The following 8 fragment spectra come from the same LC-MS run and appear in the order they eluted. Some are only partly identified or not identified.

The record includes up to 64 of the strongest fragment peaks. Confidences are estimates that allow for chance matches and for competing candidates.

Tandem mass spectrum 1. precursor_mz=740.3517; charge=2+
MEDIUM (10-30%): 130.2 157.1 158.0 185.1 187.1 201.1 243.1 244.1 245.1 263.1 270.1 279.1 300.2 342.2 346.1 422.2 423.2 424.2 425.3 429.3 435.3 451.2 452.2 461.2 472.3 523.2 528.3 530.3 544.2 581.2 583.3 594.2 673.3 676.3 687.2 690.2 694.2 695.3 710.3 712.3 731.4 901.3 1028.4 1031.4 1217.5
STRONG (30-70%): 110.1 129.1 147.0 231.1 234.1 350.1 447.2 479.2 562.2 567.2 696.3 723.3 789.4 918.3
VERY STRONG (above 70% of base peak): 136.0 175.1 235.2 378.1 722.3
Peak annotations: none
Sequences that fit: no peptide assigned

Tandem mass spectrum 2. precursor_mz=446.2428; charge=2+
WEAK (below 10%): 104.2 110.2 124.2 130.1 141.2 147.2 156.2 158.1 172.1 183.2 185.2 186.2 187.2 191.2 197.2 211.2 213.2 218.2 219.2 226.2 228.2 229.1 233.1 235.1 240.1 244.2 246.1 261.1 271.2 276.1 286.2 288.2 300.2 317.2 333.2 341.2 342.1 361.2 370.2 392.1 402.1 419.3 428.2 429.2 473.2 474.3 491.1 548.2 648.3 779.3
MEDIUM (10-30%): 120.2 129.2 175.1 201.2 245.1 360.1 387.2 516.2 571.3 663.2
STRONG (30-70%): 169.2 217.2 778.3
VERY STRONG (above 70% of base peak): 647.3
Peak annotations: 175.1 y1 +R, 288.2 y2 +I, 387.2 y3 +V, 516.2 y4 +E, 647.3 y5 +M, 778.3 y6 +M, 245.1 b2 +IM, 271.2 y2-NH3, 370.2 y3-NH3, 217.2 a2, 648.3 y5 M+1, 779.3 y6 M+1
Sequences that fit: {"IMMEVIR": "confident, 98%"}
Mods: none
Chemical formula: C38H70N10O10S2
Error: -0.8 ppm
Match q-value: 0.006
Order taken from the database: none

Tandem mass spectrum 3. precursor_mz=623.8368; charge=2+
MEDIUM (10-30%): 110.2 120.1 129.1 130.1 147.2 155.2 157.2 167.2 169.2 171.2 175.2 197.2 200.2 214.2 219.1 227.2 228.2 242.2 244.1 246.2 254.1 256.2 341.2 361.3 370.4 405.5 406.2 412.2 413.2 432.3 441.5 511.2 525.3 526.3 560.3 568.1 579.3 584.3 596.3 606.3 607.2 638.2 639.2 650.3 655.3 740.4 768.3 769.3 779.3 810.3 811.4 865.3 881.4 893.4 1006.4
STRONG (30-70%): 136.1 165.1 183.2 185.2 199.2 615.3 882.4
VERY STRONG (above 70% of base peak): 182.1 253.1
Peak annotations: none
Sequences that fit: unknown

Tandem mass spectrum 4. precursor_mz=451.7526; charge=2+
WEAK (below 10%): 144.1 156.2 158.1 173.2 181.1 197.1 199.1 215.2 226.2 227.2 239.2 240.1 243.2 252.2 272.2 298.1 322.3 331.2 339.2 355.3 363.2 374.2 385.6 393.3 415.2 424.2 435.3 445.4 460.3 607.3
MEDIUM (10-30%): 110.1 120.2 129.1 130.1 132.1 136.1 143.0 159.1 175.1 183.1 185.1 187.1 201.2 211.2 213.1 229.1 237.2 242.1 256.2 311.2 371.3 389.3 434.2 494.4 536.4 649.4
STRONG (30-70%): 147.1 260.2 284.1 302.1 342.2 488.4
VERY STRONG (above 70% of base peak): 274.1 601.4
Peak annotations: 147.1 y1 +K, 260.2 y2 +L, 389.3 y3 +E, 488.4 y4 +V, 601.4 y5 +L, 302.1 b2 +DW, 415.2 b3 +L, 129.1 y1-H2O, 284.1 b2-H2O, 274.1 a2, 159.1 immonium W
Sequences that fit: {"DWLVELK": "fairly confident, 90%"}
Mods: none
Chemical formula: C43H67N9O12
Error: -0.3 ppm
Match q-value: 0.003
Order taken from the database: D1-W2

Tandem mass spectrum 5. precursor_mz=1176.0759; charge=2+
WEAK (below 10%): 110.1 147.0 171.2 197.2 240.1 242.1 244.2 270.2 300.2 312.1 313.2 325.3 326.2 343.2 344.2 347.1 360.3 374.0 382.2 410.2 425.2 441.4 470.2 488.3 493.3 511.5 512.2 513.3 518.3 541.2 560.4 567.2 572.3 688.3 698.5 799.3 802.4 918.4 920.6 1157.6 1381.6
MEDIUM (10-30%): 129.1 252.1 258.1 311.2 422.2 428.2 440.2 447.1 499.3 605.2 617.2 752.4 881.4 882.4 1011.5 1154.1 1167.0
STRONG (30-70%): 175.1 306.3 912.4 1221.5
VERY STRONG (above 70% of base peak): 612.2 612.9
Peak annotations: none
Sequences that fit: no confident match

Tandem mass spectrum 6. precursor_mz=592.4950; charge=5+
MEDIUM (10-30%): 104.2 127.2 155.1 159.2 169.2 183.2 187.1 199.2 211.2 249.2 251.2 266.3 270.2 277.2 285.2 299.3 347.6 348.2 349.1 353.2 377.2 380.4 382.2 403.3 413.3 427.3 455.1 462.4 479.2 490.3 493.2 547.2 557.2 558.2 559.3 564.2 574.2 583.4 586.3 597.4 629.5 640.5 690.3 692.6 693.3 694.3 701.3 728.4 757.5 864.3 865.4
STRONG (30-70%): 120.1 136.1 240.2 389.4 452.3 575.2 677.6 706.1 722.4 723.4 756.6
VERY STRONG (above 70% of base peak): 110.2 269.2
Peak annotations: none
Sequences that fit: unidentified

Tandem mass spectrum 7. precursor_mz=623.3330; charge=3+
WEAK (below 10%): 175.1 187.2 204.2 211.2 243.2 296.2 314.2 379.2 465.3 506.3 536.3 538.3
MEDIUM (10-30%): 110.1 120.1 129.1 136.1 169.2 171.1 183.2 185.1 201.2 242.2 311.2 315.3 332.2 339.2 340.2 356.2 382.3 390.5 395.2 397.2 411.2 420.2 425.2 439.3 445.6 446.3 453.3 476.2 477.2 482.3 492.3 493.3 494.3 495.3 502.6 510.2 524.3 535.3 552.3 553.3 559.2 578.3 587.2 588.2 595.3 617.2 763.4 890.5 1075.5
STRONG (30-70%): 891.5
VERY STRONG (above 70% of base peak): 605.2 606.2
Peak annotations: none
Sequences that fit: none found

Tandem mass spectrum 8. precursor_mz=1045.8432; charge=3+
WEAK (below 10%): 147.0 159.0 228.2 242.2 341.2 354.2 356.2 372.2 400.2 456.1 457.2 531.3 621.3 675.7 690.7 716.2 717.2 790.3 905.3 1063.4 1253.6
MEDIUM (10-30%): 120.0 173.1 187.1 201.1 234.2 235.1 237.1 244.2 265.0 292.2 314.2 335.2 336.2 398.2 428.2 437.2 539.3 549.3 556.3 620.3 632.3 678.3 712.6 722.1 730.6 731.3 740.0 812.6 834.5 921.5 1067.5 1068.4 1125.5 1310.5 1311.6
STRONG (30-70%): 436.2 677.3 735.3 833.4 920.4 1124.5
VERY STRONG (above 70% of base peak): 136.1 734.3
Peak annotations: none
Sequences that fit: no reliable match

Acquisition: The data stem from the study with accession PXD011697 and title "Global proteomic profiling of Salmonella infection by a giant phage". The sample comes from Salmonella phage SPN3US. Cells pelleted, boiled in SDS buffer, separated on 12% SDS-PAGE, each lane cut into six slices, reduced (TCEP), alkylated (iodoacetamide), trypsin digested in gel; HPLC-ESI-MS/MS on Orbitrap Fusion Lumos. Experimental condition: material: cells; medium: M9CA medium with glucose. Proteolysis: trypsin. Measured on Orbitrap Fusion Lumos. Fragment m/z values are accurate only to about 0.5.